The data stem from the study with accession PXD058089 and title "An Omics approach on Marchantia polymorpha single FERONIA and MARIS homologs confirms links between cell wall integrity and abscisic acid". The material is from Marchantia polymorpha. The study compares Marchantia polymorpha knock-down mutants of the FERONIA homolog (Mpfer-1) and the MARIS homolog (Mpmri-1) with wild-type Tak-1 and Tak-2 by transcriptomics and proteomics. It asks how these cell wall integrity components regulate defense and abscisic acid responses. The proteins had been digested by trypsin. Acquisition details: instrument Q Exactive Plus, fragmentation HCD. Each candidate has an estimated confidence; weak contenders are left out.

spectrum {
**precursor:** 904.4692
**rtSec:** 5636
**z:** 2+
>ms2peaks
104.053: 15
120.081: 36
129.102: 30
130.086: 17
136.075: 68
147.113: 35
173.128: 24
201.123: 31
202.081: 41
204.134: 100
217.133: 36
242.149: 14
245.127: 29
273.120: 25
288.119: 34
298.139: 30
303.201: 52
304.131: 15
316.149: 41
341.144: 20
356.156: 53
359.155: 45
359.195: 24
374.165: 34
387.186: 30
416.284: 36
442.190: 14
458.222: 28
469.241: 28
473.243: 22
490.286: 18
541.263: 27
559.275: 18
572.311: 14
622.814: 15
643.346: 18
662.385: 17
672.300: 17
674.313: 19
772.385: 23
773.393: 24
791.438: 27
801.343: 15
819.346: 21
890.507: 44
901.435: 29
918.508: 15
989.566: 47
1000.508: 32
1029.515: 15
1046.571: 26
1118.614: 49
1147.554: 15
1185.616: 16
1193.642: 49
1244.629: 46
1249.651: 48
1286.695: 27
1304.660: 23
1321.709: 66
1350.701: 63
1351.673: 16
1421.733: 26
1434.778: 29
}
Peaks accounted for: 104.053 [imm(M)]; 129.102 [y1-H2O]; 130.086 [y1-NH3]; 147.113 [y1]; 173.128 [a2]; 201.123 [b2]; 204.134 [y2]; 288.119 [int. TDA]; 298.139 [b3-H2O]; 303.201 [y3]; 304.131 [int. ATM]; 316.149 [b3]; 359.155 [int. TDAA]; 387.186 [b4]; 416.284 [y4]; 458.222 [b5]; 541.263 [b6-H2O]; 559.275 [b6]; 662.385 [y6]; 672.300 [b7-H2O]; 791.438 [y7]; 801.343 [b8-H2O]; 819.346 [b8]; 890.507 [y8]; 989.566 [y9]; 1118.614 [y10]; 1249.651 [y11]; 1286.695 [y12-CH4SO]; 1350.701 [y12]; 1421.733 [y13]
Potential peptides:
1. VTDAATMEVVEM[+15.9949]VLVGK, high
Mods: oxidation on M12 | Bonds covered: 14 of 16 | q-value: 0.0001 | Protein match: acetylglutamate kinase (AXG93_2752s1960, A0A176VTP7) | Position in protein: 152-168 | Precursor neutral mass: 1806.924 Da
Probably co-isolated: NSATIQFQTLDVTLEK, 2+, precursor 904.47. Ions: 202.081 [b2]; 273.120 [b3]; 374.165 [b4]; 490.286 [y4]; 918.508 [y8]; 1046.571 [y9]; 1193.642 [y10]; 1434.778 [y12]